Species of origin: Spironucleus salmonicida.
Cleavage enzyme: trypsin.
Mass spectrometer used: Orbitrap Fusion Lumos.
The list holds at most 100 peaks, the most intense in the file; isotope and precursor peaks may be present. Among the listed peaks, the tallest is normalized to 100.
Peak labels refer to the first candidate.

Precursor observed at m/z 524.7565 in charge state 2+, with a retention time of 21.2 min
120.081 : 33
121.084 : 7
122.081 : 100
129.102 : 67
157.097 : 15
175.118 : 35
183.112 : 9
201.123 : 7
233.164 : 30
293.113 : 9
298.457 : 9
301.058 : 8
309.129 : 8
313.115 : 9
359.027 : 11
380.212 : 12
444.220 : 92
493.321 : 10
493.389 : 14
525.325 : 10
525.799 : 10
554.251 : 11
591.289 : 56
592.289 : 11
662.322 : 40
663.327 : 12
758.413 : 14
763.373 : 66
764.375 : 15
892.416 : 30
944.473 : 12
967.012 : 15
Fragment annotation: y1 175.118 | y4 444.220 | y5 591.289 | y6 662.322 | y7 763.373 | y8 892.416 | b2 157.097 | a2 129.102 | Imm-F 120.081 | Imm-F+i 121.084 | y5+i 592.289 | y6+i 663.327 | y7+i 764.375
Candidate sequences:
  GVETAFPGDR (near certain, 99%)
Elemental formula: C45H69N13O16
Calculated mass: 1047.4985 Da
Precursor error: -0.1 ppm
Cleavages seen: 6 of 9
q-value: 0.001
Organism: Spironucleus salmonicida